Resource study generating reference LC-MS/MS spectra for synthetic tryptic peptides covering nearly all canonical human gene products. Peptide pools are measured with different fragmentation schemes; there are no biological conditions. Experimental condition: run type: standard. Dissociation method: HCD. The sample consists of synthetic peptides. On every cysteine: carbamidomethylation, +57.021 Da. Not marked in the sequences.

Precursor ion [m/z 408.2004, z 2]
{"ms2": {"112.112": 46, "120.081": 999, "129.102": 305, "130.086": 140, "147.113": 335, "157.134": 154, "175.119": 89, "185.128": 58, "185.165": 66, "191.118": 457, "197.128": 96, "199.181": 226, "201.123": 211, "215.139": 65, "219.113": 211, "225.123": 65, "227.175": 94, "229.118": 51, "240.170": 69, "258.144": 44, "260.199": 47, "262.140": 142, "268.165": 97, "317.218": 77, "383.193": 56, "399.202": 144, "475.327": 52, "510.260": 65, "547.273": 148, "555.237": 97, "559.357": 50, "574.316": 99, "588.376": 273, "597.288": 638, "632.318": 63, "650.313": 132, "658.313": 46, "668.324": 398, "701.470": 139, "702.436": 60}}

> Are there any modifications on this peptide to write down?
No modification to report.

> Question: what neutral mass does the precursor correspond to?
Evaluating 2 × (m/z − 1.00728) gives 814.386 Da.

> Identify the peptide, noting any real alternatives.
1) FASTFDK: very strong

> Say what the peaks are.
y(1)	147.113
y(2)	262.140
y(4)	510.260
y(5)	597.288
y(6)	668.324
b(2)	219.113
y(1)-H2O	129.102
y(1)-NH3	130.086
y(6)-H2O	650.313
a(2)	191.118
immonium F	120.081

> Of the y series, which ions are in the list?
y1, y2, y4, y5 and y6.